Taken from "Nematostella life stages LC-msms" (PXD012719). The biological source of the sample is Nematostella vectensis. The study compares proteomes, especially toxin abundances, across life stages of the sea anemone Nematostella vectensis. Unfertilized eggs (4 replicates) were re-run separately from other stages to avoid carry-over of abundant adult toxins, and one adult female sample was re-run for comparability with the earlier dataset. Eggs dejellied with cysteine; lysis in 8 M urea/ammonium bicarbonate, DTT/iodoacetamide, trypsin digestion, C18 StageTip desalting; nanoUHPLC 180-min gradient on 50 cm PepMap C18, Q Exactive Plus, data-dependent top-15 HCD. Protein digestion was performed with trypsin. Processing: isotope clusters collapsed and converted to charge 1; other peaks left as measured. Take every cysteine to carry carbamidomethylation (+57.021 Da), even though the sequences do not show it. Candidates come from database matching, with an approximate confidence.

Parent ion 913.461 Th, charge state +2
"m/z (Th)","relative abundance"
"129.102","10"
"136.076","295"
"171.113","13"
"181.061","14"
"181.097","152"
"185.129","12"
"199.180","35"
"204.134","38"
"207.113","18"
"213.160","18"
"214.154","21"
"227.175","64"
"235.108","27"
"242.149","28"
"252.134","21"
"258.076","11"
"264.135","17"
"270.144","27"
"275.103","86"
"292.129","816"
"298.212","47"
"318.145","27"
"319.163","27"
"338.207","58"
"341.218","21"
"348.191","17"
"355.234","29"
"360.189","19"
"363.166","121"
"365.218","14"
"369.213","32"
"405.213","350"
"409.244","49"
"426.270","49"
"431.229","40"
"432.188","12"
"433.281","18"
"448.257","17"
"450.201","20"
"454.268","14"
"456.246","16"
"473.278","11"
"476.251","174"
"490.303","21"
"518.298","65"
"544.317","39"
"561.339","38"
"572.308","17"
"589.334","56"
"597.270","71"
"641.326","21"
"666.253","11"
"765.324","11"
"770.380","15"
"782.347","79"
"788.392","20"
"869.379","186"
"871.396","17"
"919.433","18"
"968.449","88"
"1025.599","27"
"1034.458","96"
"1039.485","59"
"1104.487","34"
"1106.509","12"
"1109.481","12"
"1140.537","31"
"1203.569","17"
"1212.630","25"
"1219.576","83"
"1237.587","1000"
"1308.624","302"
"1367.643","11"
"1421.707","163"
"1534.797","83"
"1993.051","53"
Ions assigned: 204.13: y2, 319.16: y3, 450.20: y4, 597.27: y5, 782.35: y7, 869.38: y8, 968.45: y9, 1039.49: y10, 1140.54: y11, 1237.59: y12, 1308.62: y13, 1421.71: y14, 1534.80: y15, 292.13: b2, 405.21: b3, 518.30: b4, 589.33: b5, 129.10: y1-H2O, 432.19: y4-H2O, 765.32: y7-NH3, 1219.58: y12-H2O, 275.10: b2-NH3, 572.31: b5-NH3, 1212.63: b12-NH3, 264.14: a2, 490.30: a4, 561.34: a5, 171.11: internal-AV, 185.13: internal-LA, 199.18: internal-IL-CO, 214.15: internal-QI-CO, 227.18: internal-IL, 242.15: internal-QI, 252.13: internal-APT-H2O, 270.14: internal-APT, 298.21: internal-ILA, 355.23: internal-QIL, 369.21: internal-PTAV, 426.27: internal-QILA, 456.25: internal-PTAVS, 136.08: imm(Y)
Putative IDs: {"YQILAPTAVSGQFMDGK": "almost certain, 99%"}
Formula: C82H128N20O25S
Calculated mass: 1824.9080 Da
Matched intensity: 78%
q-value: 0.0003
Order not fixed by the main ion series: Y1-Q2, G11-Q12, G16-K17